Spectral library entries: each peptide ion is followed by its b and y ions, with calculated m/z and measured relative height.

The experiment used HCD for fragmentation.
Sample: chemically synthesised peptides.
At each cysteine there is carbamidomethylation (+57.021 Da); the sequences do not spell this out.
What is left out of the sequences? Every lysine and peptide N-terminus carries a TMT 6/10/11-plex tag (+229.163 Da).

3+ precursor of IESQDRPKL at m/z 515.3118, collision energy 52
```text
(132.102 : 4) = y1
(293.710 : 3) = y3^2+
(343.254 : 83) = b1
(371.760 : 13) = y4^2+
(472.297 : 100) = b2
(479.761 : 5) = b6^2+
(489.360 : 35) = y2
(559.329 : 26) = b3
(586.413 : 58) = y3
(601.341 : 8) = y8^2+
(687.387 : 8) = b4
(742.514 : 2) = y4
(802.414 : 22) = b5
(1055.568 : 3) = b7
```

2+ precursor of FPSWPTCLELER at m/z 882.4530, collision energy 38
```text
(175.119 : 35) = y1
(304.162 : 4) = y2
(377.239 : 100) = b1
(417.246 : 18) = y3
(474.291 : 5) = b2
(509.255 : 4) = y8^2+
(546.288 : 3) = y4
(561.323 : 17) = b3
(659.372 : 5) = y5
(694.337 : 3) = y11^2+
(747.403 : 26) = b4
(819.403 : 5) = y6
(920.451 : 4) = y7
(945.503 : 4) = b6
(1017.503 : 46) = y8
(1105.534 : 4) = b7
(1203.583 : 6) = y9
(1218.618 : 2) = b8
(1290.615 : 8) = y10
(1347.661 : 4) = b9
(1387.667 : 68) = y11
```

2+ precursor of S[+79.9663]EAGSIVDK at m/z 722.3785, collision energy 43
```text
(376.276 : 100) = y1
(397.169 : 11) = b1
(491.303 : 25) = y2
(526.211 : 3) = b2
(590.371 : 19) = y3
(597.248 : 2) = b3
(703.455 : 5) = y4
(790.487 : 3) = y5
(847.509 : 6) = y6
(918.546 : 4) = y7
(1047.588 : 1) = y8
```

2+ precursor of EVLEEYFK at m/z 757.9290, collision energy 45
```text
(359.213 : 100) = b1
(376.276 : 26) = y1
(458.281 : 52) = b2
(523.344 : 17) = y2
(571.365 : 27) = b3
(686.407 : 11) = y3
(700.408 : 33) = b4
(815.450 : 6) = y4
(829.450 : 25) = b5
(944.493 : 4) = y5
(992.514 : 4) = b6
(1057.577 : 3) = y6
(1156.645 : 1) = y7
```